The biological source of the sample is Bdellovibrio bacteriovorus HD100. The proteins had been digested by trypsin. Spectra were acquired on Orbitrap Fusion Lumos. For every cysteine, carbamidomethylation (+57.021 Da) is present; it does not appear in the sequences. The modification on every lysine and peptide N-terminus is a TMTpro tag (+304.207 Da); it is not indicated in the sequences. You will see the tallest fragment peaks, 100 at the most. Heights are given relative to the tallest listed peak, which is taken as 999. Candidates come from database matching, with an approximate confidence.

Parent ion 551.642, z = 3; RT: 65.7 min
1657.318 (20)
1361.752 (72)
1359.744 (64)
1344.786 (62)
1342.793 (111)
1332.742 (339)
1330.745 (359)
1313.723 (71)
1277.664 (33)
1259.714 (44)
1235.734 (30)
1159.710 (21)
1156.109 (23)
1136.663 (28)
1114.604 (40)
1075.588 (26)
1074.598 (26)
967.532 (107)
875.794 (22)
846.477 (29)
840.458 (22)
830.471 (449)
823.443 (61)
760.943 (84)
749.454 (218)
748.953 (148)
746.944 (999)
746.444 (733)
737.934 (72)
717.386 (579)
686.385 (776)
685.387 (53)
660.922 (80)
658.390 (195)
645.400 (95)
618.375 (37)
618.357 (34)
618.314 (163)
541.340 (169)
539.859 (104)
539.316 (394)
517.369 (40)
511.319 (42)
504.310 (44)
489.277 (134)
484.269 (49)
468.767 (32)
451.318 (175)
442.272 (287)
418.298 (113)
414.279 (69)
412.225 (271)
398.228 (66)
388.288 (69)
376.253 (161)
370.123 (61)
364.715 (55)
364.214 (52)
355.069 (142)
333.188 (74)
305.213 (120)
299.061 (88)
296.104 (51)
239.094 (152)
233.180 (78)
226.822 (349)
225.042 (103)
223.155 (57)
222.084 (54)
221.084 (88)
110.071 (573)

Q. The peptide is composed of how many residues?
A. It has 11 residues.

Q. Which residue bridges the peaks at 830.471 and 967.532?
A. The gap comes to 137.061. The residue that fits is histidine (H), residue mass 137.059.

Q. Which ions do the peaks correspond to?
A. 489.277 is y4 | 618.314 is y5 +E | 717.386 is y6 +V | 830.471 is y7 +I | 967.532 is y8 +H | 484.269 is y8^2 | 1114.604 is y9 +F | 1277.664 is y10 +Y | 376.253 is b1 +A | 539.316 is b2 +Y | 686.385 is b3 +F | 823.443 is b4 +H | 412.225 is b4^2 | 468.767 is b5^2 +I | 511.319 is a2 | 658.390 is a3 | 110.071 is Imm-H | 305.213 is cleaved tag

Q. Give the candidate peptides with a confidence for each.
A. AYFHIVENTVR
Probability correct: 0.99
Alternative assignments: none

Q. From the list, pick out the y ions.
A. y4, y5, y6, y7, y8, y9 and y10.

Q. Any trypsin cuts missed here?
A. No.

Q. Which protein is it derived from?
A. Uncharacterized protein (Bd1270, Q6MNI4), residues 88 to 98.